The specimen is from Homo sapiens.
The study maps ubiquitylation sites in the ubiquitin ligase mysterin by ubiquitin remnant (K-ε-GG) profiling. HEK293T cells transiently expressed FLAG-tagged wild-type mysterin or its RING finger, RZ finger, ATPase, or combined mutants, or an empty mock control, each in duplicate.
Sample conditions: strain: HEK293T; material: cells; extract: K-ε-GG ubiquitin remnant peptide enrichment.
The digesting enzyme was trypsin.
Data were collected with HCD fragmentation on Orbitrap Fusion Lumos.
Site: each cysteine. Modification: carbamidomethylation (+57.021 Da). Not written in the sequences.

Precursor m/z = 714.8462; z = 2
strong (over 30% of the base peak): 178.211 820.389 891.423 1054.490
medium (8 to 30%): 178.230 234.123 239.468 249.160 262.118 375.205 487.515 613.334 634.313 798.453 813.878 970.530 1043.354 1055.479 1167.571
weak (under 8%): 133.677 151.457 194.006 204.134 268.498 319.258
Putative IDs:
  NFLYAWCGK(+114.04)R (0.99)
PTMs: a diglycine remnant of ubiquitin on K9
Calculated monoisotopic mass: 1427.6768 Da
Precursor error: +0.7 ppm
Cleavages seen: 5 of 9
Protein: ATP-dependent RNA helicase A (DHX9, Q08211)
Residues: 6-15
Organism: Homo sapiens
Neutral mass: 1427.678 Da
Annotation: 234.123 -> a2, 262.118 -> b2, 375.205 -> b3, 634.313 -> y4, 820.389 -> y5, 891.423 -> y6, 1054.490 -> y7, 1167.571 -> y8